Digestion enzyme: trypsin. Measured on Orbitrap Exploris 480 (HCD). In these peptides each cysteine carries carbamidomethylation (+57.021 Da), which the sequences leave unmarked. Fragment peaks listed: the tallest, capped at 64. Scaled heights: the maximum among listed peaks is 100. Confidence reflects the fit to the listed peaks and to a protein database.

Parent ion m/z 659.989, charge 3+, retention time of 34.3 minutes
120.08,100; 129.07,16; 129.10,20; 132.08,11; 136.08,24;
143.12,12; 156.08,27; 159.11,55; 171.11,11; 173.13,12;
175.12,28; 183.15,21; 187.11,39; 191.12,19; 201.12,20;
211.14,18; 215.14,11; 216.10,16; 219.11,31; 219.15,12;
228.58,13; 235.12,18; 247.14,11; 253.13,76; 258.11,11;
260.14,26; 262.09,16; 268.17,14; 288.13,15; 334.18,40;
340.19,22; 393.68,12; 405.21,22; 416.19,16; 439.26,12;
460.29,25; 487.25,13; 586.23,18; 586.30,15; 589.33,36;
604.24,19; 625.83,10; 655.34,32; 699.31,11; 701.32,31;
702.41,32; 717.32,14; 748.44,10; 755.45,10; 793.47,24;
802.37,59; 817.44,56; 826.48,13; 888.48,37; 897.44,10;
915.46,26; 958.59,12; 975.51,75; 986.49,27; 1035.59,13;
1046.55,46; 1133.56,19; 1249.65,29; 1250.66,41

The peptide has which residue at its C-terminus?
Arginine [R].

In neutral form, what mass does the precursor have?
1976.945 Da, from (m/z − 1.00728) × 3.

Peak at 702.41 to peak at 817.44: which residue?
Gap 115.03: aspartate (D), residue mass 115.03.

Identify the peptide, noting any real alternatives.
TCSPASLSQASADLEATLR
Confidence: 99%

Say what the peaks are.
y1 175.12; b2 262.09; y4 460.29; b6-H2O 586.23; y5 589.33; b6 604.24; b7-H2O 699.31; y6 702.41; b7 717.32; y7 817.44; y8 888.48; y9 975.51; y10 1046.55

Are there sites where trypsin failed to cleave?
No, none.

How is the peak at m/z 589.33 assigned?
The annotation at m/z 589.33 is y5, which stands for the last 5 residues (EATLR), charge 1+.

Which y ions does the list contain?
y1, y4, y5, y6, y7, y8, y9 and y10.